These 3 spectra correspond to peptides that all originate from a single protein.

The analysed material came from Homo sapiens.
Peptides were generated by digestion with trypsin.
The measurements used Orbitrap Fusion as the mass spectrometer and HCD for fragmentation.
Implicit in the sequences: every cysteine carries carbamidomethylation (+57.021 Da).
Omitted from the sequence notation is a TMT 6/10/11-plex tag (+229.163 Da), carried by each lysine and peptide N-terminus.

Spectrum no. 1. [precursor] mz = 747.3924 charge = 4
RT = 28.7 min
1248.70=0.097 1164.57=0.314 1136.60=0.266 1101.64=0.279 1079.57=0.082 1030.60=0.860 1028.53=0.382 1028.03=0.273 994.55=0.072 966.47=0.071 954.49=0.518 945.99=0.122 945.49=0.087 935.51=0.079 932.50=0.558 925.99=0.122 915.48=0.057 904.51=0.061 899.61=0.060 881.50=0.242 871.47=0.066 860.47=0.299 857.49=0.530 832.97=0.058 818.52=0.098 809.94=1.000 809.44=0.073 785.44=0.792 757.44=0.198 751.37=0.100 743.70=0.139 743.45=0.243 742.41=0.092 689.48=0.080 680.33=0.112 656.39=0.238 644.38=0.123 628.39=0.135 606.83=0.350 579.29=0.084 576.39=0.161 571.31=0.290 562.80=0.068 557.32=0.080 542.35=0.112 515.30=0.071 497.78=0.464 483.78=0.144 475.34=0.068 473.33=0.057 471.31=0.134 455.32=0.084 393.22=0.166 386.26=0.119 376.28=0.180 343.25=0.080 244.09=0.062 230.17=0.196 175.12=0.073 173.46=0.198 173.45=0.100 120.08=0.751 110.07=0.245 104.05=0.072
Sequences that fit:
* IQANEFFGMTPKPTSQATGFAER, probability 99%
Interpreted peaks: 809.94 -> y13++ | 785.44 -> b5 | 120.08 -> F immonium | 932.50 -> b6 | 954.49 -> y16++ | 1028.53 -> y17++ iso1 | 1164.57 -> y11 | 860.47 -> y14++ | 1028.03 -> y17++ | 1136.60 -> b8 | 656.39 -> b4 | 757.44 -> a5 | 230.17 -> tag ion | 471.31 -> b2 | 945.99 -> y16-NH3++ | 925.99 -> y15++ | 542.35 -> b3 | 680.33 -> y6 | 751.37 -> y7 | 945.49 -> y16-H2O++ | 579.29 -> y5 | 455.32 -> internal PK | 1079.57 -> b7 | 343.25 -> b1 | 175.12 -> y1 | 104.05 -> M immonium | 966.47 -> y9 | 244.09 -> internal NE | 904.51 -> a6 | 915.48 -> b6-NH3
Probable second peptide in the scan: VSLDVNHFAPDELTVK, charge 3, m/z 748.09; its peaks: 376.28 -> y1 | 475.34 -> y2 | 576.39 -> y3 | 644.38 -> b4 | 689.48 -> y4 | 743.45 -> b5 | 818.52 -> y5 | 857.49 -> b6 | 994.55 -> b7 | 1030.60 -> y7 | 1101.64 -> y8 | 1248.70 -> y9

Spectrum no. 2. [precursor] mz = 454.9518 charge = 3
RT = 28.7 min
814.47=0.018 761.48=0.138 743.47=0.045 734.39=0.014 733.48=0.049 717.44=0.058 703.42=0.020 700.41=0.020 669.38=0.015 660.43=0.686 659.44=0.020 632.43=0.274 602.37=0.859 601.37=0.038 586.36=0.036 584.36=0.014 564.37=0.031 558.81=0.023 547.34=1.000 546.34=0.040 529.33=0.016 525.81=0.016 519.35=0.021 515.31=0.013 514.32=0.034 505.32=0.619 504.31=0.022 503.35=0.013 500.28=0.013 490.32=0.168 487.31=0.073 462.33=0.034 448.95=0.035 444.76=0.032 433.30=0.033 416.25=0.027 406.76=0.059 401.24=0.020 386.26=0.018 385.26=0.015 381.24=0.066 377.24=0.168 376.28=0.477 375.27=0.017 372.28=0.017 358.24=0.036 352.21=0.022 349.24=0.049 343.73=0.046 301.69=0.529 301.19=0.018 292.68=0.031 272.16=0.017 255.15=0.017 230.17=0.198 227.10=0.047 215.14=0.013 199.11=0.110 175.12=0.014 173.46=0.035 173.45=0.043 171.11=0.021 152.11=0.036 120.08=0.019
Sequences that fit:
* FLGLTPEK, probability 99%
Interpreted peaks: 547.34 -> b3 | 602.37 -> y3 | 660.43 -> b4 | 505.32 -> y2 | 301.69 -> y3++ | 376.28 -> y1 | 632.43 -> a4 | 230.17 -> tag ion | 377.24 -> b1 | 490.32 -> b2 | 761.48 -> b5 | 199.11 -> internal TP | 487.31 -> y2-H2O | 733.48 -> a5 | 349.24 -> a1 | 227.10 -> internal PE | 743.47 -> b5-H2O | 448.95 -> prec-H2O+++ | 462.33 -> a2 | 292.68 -> y3-H2O++ | 352.21 -> y4++ | 171.11 -> internal LG | 519.35 -> a3 | 703.42 -> y4 | 120.08 -> F immonium | 272.16 -> internal GLT | 529.33 -> b3-H2O | 584.36 -> y3-H2O | 215.14 -> internal LT

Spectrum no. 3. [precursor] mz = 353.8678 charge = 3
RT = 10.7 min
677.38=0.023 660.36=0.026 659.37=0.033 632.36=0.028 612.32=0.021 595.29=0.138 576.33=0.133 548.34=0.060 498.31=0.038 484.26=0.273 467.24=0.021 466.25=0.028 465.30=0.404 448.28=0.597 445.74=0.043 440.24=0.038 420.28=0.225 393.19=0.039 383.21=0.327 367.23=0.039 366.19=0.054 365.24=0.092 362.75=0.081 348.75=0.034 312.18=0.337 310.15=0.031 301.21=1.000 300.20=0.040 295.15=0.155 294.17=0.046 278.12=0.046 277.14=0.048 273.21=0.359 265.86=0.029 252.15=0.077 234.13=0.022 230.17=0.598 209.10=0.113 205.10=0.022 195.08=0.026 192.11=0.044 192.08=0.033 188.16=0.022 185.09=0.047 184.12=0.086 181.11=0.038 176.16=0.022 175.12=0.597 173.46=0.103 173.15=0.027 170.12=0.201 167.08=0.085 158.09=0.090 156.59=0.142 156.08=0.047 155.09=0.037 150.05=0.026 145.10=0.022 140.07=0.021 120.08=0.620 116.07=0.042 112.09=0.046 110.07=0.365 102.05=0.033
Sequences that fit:
* AFQTAHR, probability 99%
Interpreted peaks: 301.21 -> b1 | 120.08 -> F immonium | 230.17 -> tag ion | 175.12 -> y1 | 448.28 -> b2 | 110.07 -> H immonium | 273.21 -> a1 | 312.18 -> y2 | 383.21 -> y3 | 484.26 -> y4 | 420.28 -> a2 | 295.15 -> y2-NH3 | 156.59 -> y2++ | 595.29 -> y5-NH3 | 576.33 -> b3 | 209.10 -> internal AH | 158.09 -> y1-NH3 | 548.34 -> a3 | 366.19 -> y3-NH3 | 294.17 -> y2-H2O | 112.09 -> R-NH3 immonium | 192.11 -> y3++ | 181.11 -> internal AH-CO | 659.37 -> b4-H2O | 310.15 -> internal TAH | 466.25 -> y4-H2O | 677.38 -> b4 | 467.24 -> y4-NH3 | 612.32 -> y5

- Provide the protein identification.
  Spermatogenesis-associated protein 31H1 (SPATA31H1, Q68DN1).